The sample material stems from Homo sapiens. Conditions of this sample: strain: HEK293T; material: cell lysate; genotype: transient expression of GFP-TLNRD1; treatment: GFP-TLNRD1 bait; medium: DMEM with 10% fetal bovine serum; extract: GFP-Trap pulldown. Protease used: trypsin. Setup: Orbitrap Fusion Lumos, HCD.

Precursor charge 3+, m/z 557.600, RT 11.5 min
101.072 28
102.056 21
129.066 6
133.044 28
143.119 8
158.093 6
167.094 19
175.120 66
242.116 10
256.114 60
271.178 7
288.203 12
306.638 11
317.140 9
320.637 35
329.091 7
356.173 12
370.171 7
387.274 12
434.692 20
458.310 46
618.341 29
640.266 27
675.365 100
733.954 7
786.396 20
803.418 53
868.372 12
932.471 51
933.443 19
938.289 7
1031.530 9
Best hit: C[Carbamidomethyl]RH[Carbamidomethyl]EVEQGC[Carbamidomethyl]AVLR, 0.70
Fragment assignments: 175.120: y1 | 288.203: y2 | 387.274: y3 | 458.310: y4 | 618.341: y5 | 675.365: y6 | 803.418: y7 | 932.471: y8 | 1031.530: y9 | 317.140: b2 | 256.114: b3 2+ | 640.266: b4 | 320.637: b4 2+ | 370.171: b5 2+ | 868.372: b6 | 434.692: b6 2+ | 158.093: y1-NH3 | 271.178: y2-NH3 | 786.396: y7-NH3 | 133.044: a1 | 101.072: imm Q | 102.056: imm E